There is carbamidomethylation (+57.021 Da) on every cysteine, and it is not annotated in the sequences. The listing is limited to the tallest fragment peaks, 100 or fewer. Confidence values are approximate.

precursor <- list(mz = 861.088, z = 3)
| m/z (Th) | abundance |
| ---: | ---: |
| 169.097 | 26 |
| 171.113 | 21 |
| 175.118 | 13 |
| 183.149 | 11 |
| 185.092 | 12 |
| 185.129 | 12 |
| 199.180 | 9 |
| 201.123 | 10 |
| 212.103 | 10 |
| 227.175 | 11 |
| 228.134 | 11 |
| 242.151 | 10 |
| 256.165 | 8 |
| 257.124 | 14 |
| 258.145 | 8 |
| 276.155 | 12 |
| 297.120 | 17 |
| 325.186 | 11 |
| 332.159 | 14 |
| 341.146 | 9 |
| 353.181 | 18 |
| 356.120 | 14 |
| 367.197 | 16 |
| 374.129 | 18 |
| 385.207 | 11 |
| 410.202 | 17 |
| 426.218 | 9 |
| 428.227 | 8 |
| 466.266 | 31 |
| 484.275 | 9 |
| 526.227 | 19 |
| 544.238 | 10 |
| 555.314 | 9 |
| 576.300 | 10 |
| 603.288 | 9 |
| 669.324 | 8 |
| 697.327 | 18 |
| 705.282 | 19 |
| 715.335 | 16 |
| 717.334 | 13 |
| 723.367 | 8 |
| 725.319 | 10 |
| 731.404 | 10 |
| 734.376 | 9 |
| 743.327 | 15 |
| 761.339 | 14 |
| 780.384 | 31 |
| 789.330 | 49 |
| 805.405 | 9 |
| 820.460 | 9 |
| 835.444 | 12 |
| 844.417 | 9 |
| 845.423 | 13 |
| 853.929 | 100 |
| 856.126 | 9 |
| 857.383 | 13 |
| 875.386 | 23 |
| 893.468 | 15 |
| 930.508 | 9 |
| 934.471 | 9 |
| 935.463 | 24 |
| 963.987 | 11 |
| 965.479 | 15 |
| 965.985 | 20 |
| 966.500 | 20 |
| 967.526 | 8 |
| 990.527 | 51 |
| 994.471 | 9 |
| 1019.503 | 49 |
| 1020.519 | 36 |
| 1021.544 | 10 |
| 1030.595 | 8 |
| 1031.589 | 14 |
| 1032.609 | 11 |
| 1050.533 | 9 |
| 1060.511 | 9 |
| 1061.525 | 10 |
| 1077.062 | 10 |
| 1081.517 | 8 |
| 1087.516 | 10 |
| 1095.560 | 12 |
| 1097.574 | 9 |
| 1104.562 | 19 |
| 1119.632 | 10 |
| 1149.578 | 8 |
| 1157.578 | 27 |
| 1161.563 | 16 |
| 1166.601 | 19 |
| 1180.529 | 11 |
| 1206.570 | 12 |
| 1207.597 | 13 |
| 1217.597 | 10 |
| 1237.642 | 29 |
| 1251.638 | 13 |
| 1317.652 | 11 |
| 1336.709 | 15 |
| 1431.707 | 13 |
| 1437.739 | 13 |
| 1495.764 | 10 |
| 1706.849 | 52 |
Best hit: GLGGSGDPAYPGGPFFNPLGFGKDEK
Match probability: 0.99
PTMs: none
Molecular formula: C119H169N29O36
Bonds covered: 15 of 25
Observed mass: 2580.242 Da
Stretches of unproven order: G1-L2, G4-D7, P8-A9, P14-F15, G22-D24, E25-K26
Fragment ions:
  276.155 y2
  576.300 y5
  723.367 y6
  780.384 y7
  893.468 y8
  990.527 y9
  1104.562 y10
  1251.638 y11
  1495.764 y13
  805.405 y15^2
  1706.849 y16
  853.929 y16^2
  935.463 y17^2
  1019.503 y19^2
  171.113 b2
  228.134 b3
  544.238 b7
  875.386 b10
  258.145 y2-18
  353.181 y6-18^2
  845.423 y16-17^2
  526.227 b7-18
  857.383 b10-18
  1087.516 b23-17^2
  212.103 PGG internal
  325.186 NPL internal
  332.159 PAY internal
  341.146 GDPA internal
  603.288 PFFNP internal

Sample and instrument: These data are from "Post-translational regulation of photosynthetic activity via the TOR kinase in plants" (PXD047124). Species of origin: Nicotiana benthamiana. Protein cleavage by trypsin. Instrument: Q Exactive, HCD.